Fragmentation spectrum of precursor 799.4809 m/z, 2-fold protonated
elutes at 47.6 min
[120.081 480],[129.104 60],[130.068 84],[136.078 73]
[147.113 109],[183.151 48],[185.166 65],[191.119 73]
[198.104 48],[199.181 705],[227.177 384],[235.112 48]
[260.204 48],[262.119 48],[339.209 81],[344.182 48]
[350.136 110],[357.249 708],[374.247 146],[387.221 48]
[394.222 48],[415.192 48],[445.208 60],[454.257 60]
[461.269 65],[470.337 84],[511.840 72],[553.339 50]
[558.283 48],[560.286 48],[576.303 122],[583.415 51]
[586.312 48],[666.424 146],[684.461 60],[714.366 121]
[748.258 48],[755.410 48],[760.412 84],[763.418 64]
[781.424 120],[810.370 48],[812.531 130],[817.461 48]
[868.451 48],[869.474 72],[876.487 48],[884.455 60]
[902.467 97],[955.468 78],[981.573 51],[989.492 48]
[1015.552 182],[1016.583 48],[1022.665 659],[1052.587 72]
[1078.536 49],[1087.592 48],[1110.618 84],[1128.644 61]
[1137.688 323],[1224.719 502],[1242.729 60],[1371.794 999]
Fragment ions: 120.08 -> imm(F), 129.10 -> y1-H2O, 147.11 -> y1, 199.18 -> a2, 227.18 -> b2, 350.14 -> FSD internal, 357.25 -> y3, 374.25 -> b3, 461.27 -> b4, 470.34 -> y4, 511.84 -> y9++, 553.34 -> PIQTL internal, 558.28 -> b5-H2O, 576.30 -> b5, 583.42 -> y5, 666.42 -> PIQTLI internal, 684.46 -> y6, 812.53 -> y7, 1015.55 -> b9, 1022.67 -> y9, 1110.62 -> b10-H2O, 1128.64 -> b10, 1137.69 -> y10, 1224.72 -> y11, 1371.79 -> y12
Match: LIFSDPIQTLIPLK
Conf.: near certain, 99%
Modifications: none | Matched intensity: 73% | Source protein: TBCC domain-containing protein 1 (E5676_scaffold83G001370, A0A5D3C4Y0) | Protein positions: 42-55 | Species: Cucumis melo | Precursor neutral mass: 1596.947 Da

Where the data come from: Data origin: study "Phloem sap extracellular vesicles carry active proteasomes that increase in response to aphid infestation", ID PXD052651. Sample origin: Cucumis melo var. momordica. Sample conditions: material: phloem sap extracellular vesicles. The digestion used trypsin. Mass spectrometer used: TripleTOF 5600.